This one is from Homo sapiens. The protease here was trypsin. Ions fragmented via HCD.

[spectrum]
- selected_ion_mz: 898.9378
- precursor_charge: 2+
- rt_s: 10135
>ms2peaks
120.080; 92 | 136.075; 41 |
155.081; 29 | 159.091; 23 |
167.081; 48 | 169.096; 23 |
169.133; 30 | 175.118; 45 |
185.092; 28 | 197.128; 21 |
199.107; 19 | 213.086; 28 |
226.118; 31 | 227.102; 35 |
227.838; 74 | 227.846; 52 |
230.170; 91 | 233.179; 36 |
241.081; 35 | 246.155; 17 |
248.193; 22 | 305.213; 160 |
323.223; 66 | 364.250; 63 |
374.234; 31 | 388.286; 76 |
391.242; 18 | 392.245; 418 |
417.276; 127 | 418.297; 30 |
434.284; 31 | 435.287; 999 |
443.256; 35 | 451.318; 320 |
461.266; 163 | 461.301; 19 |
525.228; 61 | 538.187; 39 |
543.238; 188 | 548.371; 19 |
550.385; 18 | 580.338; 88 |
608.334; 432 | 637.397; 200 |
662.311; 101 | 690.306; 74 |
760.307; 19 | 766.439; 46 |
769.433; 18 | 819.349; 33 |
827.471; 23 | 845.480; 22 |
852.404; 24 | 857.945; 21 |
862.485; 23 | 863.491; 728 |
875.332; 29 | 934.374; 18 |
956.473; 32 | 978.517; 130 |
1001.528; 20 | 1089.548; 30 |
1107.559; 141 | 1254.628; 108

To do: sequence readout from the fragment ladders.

For precursor m/z 898.9378 and charge 2+: neutral mass 1795.861 Da.

y series from the C-terminal end, starting value H2O + H+ (19.018):
y1 451.318: +432.300 = K(+304.21)
y2 637.397: +186.079 = W
y3 766.439: +129.042 = E
y4 863.491: +97.052 = P
y5 978.517: +115.026 = D
y6 1107.559: +129.042 = E
y7 1254.628: +147.069 = F
From the last y ion up to MH+: 542.24 = a gap that this step does not resolve

b series, N-terminal end first, starting from the mass of a proton (1.007):
b1 392.245: +391.238 = S with the terminal +304.21
b2 543.238: +150.993 = C(+47.98)
b3 690.306: +147.068 = F
b4 819.349: +129.043 = E
b5 934.374: +115.025 = D

The peptide comes out as (tmtpro)-SC(triox)FEDPEWK(tmtpro), calculated mass 1795.858 Da.

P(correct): 90%
Explained peaks: {"120.08": "Imm-F", "159.09": "Imm-W", "185.09": "int(DP-CO)", "199.11": "int(PE-CO)", "213.09": "int(DP)", "227.10": "int(PE)", "305.21": "whole tag", "364.25": "a1", "392.25": "b1", "451.32": "y1", "525.23": "b2-H2O", "543.24": "b2", "637.40": "y2", "662.31": "a3", "690.31": "b3", "766.44": "y3", "819.35": "b4", "845.48": "y4-H2O", "863.49": "y4", "934.37": "b5", "978.52": "y5", "1089.55": "y6-H2O", "1107.56": "y6", "1254.63": "y7"}